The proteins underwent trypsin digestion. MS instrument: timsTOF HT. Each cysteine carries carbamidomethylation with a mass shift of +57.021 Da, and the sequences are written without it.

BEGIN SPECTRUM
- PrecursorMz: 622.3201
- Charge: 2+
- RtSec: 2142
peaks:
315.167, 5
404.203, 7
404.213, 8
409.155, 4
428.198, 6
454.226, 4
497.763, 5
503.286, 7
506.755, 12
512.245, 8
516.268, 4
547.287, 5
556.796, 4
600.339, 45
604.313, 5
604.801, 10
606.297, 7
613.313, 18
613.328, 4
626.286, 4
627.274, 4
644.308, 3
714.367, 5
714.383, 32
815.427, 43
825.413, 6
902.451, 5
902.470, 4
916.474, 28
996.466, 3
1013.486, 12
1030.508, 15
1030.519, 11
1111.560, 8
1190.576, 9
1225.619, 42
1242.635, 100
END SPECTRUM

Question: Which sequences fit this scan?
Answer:
* GGVNTTNPVDAAK [0.99]

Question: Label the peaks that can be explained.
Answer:
m/z 315.167: int(VNT)
m/z 404.213: y4
m/z 503.286: y5
m/z 506.755: y10-H2O++
m/z 512.245: b6-H2O
m/z 600.339: y6
m/z 613.313: precursor-H2O++
m/z 626.286: b7-H2O
m/z 627.274: b7-NH3
m/z 644.308: b7
m/z 714.383: y7
m/z 815.427: y8
m/z 916.474: y9
m/z 1013.486: y10-NH3
m/z 1030.519: y10
m/z 1111.560: y11-H2O